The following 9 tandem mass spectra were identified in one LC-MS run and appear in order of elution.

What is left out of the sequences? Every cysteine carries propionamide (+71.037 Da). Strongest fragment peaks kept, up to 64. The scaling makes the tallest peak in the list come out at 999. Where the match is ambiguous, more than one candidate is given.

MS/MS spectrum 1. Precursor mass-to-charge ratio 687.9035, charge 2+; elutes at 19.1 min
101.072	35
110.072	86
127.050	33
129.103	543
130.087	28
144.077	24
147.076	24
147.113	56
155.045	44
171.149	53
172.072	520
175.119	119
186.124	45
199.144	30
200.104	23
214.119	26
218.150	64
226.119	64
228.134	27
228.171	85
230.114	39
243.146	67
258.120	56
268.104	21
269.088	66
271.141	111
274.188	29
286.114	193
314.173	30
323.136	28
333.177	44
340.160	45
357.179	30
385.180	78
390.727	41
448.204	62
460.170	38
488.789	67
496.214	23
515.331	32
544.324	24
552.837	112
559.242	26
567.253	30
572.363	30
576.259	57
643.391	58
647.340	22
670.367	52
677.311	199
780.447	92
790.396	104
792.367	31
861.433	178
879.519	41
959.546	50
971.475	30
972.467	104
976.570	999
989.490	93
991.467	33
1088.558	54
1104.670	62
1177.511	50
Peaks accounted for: 101.072 immonium Q, 110.072 immonium H, 144.077 a2, 155.045 b2-NH3, 172.072 b2, 175.119 y1, 186.124 int. NV-CO, 214.119 int. NV, 228.134 int. LN, 228.171 int. VK, 243.146 a3, 271.141 b3, 390.727 y6++, 488.789 y8++, 515.331 y4, 544.324 y9-NH3++, 552.837 y9++, 643.391 y5, 780.447 y6, 879.519 y7, 959.546 y8-NH3, 976.570 y8, 1104.670 y9
Best match: GNVKPVHQLLNR
Confidence: near certain
Molecular formula: C60H103N21O16
Bond coverage: 8 of 11
Order taken from the database: G1-N2, L9-N11
Further peaks fit a co-eluting peptide: NGNVQAITQDDAK/2 at m/z 687.34, with 147.113 y1, 218.150 y2, 286.114 b3, 333.177 y3, 385.180 b4, 448.204 y4, 576.259 y5, 677.311 y6, 790.396 y7, 861.433 y8, 989.490 y9, 1088.558 y10

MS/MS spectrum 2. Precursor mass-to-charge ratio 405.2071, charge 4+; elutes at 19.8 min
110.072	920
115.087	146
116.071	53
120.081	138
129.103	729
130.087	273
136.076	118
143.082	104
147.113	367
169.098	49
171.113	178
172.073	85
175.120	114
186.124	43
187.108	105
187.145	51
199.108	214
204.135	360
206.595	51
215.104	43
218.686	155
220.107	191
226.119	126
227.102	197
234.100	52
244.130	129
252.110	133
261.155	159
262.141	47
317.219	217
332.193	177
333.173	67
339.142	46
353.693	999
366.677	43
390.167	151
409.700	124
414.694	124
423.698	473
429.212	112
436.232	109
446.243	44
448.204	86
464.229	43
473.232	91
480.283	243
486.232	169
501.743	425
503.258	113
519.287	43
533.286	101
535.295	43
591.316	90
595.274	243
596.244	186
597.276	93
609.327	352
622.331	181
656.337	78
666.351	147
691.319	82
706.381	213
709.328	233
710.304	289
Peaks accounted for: 110.072 immonium H, 129.103 y1-H2O, 130.087 y1-NH3, 147.113 y1, 244.130 y2-NH3, 252.110 b3, 261.155 y2, 332.193 y3, 339.142 b4, 414.694 b9-H2O++, 423.698 b9++, 429.212 y4-NH3, 464.229 b10-H2O++, 473.232 b10++, 486.232 y5-NH3, 501.743 b11++, 503.258 y5, 596.244 b7, 656.337 y7-NH3, 691.319 b8-H2O, 709.328 b8
Best match: GGHSGAEIHVGLGNANK
Confidence: near certain
Molecular formula: C67H108N24O23
Bond coverage: 11 of 16
Order taken from the database: G1-H3, G5-E7, G13-N14
Further peaks fit a co-eluting peptide: TPEYLGK/2 at m/z 404.22, with 199.108 b2, 204.135 y2, 317.219 y3, 480.283 y4, 609.327 y5, 706.381 y6

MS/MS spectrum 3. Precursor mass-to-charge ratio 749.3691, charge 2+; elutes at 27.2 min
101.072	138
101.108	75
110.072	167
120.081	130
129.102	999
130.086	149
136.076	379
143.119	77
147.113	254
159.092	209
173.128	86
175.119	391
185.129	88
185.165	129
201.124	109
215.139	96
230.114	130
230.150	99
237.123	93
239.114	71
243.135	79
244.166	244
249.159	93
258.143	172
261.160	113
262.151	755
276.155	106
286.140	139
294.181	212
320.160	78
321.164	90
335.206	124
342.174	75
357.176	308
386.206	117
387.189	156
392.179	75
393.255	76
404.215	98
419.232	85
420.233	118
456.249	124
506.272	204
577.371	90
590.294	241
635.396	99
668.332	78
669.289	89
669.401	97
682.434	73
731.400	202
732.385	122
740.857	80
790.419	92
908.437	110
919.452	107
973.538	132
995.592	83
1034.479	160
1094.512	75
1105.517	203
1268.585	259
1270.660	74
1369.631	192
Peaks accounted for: 101.072 immonium Q, 101.108 a1, 129.102 y1-H2O, 130.086 y1-NH3, 136.076 immonium Y, 147.113 y1, 159.092 immonium W, 230.150 b2, 258.143 y2-H2O, 276.155 y2, 386.206 y3-H2O, 387.189 y3-NH3, 404.215 y3, 590.294 y4, 740.857 parent-NH3++, 908.437 b8, 919.452 y7, 1034.479 y8, 1094.512 b9, 1105.517 y9, 1268.585 y10, 1369.631 y11
Best match: KTYADESLWQEK
Confidence: near certain
Molecular formula: C67H100N16O23
Bond coverage: 9 of 11
Order taken from the database: E6-L8

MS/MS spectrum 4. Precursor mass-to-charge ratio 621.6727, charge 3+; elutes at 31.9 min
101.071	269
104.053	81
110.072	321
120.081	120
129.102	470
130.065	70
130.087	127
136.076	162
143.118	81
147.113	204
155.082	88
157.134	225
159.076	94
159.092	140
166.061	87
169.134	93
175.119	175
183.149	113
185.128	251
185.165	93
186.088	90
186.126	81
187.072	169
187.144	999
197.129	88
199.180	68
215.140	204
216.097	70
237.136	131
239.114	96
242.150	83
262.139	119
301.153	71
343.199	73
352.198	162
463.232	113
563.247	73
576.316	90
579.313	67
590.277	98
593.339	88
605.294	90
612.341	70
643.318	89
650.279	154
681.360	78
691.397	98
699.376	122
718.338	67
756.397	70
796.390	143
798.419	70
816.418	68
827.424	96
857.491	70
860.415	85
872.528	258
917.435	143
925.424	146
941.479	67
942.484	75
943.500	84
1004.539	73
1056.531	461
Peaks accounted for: 101.071 immonium Q, 110.072 immonium H, 129.102 y1-H2O, 130.087 y1-NH3, 147.113 y1, 187.144 a2, 197.129 b2-H2O, 215.140 b2, 343.199 b3, 352.198 int. ITH, 590.277 y5, 718.338 y6, 816.418 y14-NH3++, 941.479 y8-H2O, 942.484 y8-H2O iso1, 1056.531 y9
Best match: TLQITHLPLQQANEEK
Confidence: very likely
Molecular formula: C81H135N23O27
Bond coverage: 6 of 15
Order taken from the database: T1-L2, I4-L7, P8-Q10, A12-E15

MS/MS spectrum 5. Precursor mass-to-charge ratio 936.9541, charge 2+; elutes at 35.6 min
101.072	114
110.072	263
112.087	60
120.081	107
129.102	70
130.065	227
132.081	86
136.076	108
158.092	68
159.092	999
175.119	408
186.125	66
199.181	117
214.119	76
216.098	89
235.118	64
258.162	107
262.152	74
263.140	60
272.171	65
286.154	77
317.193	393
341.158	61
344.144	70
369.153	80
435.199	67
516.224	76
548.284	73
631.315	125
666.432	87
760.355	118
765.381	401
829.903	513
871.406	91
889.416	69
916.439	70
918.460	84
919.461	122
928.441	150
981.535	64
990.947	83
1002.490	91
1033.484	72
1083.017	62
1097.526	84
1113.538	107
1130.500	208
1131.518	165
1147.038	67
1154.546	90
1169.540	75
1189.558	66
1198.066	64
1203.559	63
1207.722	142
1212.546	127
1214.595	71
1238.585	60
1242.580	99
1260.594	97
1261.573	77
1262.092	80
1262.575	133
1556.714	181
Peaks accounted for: 101.072 immonium Q, 112.087 immonium R-NH3, 158.092 y1-NH3, 175.119 y1, 317.193 y3, 344.144 b3, 631.315 y6, 760.355 y7, 765.381 y13++, 829.903 y14++, 871.406 b7, 889.416 y8, 928.441 parent-NH3++, 1002.490 y9, 1113.538 b9, 1131.518 y10, 1214.595 a10, 1242.580 b10, 1260.594 y11, 1556.714 b13
Best match: VDEIREELEEAQDAAR
Confidence: near certain
Molecular formula: C76H125N23O32
Bond coverage: 10 of 15
Order taken from the database: V1-D2, I4-R5, A11-D13

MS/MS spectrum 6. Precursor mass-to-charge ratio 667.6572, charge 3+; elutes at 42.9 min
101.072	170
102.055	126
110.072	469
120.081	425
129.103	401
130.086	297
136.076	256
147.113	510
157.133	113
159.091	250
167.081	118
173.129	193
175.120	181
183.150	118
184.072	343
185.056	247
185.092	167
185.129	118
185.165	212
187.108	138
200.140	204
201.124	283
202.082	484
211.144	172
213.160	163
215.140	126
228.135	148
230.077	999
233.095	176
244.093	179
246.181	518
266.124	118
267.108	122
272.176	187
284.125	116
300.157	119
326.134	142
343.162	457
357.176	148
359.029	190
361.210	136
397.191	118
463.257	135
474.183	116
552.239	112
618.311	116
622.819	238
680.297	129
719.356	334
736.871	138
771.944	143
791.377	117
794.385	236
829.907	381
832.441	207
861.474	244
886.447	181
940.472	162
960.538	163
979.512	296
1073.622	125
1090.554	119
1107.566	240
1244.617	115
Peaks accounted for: 101.072 immonium Q, 102.055 immonium E, 110.072 immonium H, 120.081 immonium F, 129.103 y1-H2O, 130.086 y1-NH3, 147.113 y1, 157.133 int. IA-CO, 185.129 int. IA, 202.082 a2, 215.140 int. LT, 230.077 b2, 244.093 int. QD, 246.181 y2, 266.124 int. HQ, 267.108 int. EH, 300.157 int. DIA, 326.134 b3-NH3, 343.162 b3, 361.210 y3, 474.183 int. TEQD, 618.311 y5, 622.819 y10++, 719.356 y6, 736.871 y12++, 794.385 y13++, 829.907 y14++, 832.441 y7, 886.447 y15++, 979.512 y8, 1090.554 y9-NH3, 1107.566 y9, 1244.617 y10
Best match: NDIADVEHQFLTEQDVK
Confidence: near certain
Molecular formula: C86H133N23O32
Bond coverage: 13 of 16
Order taken from the database: N1-D2, V6-E7, E13-Q14

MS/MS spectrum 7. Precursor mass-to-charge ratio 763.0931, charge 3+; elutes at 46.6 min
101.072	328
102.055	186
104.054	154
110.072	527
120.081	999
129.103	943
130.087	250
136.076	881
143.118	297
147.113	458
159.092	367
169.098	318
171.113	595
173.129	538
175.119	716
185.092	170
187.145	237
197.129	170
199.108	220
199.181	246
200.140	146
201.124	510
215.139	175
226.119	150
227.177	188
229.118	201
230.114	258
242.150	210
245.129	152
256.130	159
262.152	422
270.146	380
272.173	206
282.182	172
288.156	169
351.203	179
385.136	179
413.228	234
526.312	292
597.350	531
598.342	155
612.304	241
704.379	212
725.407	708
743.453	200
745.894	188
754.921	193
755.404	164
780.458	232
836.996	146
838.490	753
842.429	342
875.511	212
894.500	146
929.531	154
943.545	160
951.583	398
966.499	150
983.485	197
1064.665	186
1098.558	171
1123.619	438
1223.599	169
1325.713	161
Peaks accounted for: 101.072 immonium Q, 102.055 immonium E, 110.072 immonium H, 120.081 immonium F, 136.076 immonium Y, 175.119 y1, 282.182 b3-NH3, 413.228 y3, 526.312 y4, 597.350 y5, 612.304 b10++, 725.407 y6, 838.490 y7, 951.583 y8, 966.499 b8, 1064.665 y9, 1223.599 b10
Best match: KLGYTFQQQELLLQALTHR
Confidence: near certain
Molecular formula: C104H167N29O29
Bond coverage: 9 of 18
Order taken from the database: K1-Q8, Q9-E10, T17-H18

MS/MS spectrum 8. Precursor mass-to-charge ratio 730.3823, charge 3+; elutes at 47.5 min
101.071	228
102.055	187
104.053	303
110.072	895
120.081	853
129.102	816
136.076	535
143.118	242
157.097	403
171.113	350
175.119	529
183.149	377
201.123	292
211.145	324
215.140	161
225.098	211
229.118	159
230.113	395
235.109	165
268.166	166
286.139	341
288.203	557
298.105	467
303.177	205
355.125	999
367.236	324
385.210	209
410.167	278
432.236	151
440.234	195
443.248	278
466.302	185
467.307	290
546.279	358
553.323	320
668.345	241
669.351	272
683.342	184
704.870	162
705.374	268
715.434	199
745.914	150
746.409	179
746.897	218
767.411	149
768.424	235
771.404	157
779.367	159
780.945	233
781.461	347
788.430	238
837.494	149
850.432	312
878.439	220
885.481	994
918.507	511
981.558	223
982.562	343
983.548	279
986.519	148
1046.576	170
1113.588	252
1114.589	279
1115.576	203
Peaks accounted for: 101.071 immonium Q, 120.081 immonium F, 136.076 immonium Y, 143.118 a2, 171.113 b2, 175.119 y1, 286.139 int. GLD, 288.203 y2, 443.248 y9++, 771.404 b7, 788.430 y8, 885.481 y9, 986.519 y10
Best match: IGQDFPLPTYATPGSAGLDLR
Confidence: very likely
Molecular formula: C99H153N25O31
Bond coverage: 7 of 20
Order taken from the database: I1-G2, Q3-L7, P8-A11, G14-D19

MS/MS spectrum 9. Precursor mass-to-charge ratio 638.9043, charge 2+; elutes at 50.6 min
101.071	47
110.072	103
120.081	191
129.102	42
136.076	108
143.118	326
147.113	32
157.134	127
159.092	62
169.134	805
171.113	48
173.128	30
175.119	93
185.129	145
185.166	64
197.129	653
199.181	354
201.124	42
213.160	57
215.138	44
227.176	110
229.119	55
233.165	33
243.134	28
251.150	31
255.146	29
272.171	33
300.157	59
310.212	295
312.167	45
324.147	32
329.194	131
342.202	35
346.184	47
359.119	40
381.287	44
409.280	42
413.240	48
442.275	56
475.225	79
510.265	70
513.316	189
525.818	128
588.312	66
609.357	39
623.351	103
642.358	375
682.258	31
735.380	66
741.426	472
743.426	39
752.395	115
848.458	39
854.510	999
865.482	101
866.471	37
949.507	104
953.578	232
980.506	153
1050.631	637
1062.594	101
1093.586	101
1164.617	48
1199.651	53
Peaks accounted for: 157.134 int. AL-CO, 169.134 int. PV-CO, 175.119 y1, 185.129 int. AL, 185.166 int. VL-CO, 197.129 int. PV, 199.181 a2, 201.124 int. VE-CO, 213.160 int. VL, 227.176 b2, 229.119 int. VE, 255.146 y2-NH3, 272.171 y2, 300.157 int. VEA, 310.212 int. IPV, 312.167 y3-NH3, 329.194 y3, 342.202 int. LVE, 409.280 int. PVLV, 413.240 int. LVEA, 442.275 y4, 513.316 y5, 525.818 y10++, 609.357 int. PVLVEA, 642.358 y6, 741.426 y7, 854.510 y8, 953.578 y9, 1050.631 y10
Best match: IIPVLVEALGPR
Confidence: near certain
Molecular formula: C60H105N15O15
Bond coverage: 10 of 11
Order taken from the database: none
Further peaks fit a co-eluting peptide: GIDDQWHLTLFIENGR/3 at m/z 638.65, with 171.113 b2, 346.184 y3, 475.225 y4, 588.312 y5, 735.380 y6, 848.458 y7, 949.507 y8, 1062.594 y9, 1199.651 y10

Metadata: Digestion: trypsin. The experiment used Q Exactive as its mass spectrometer.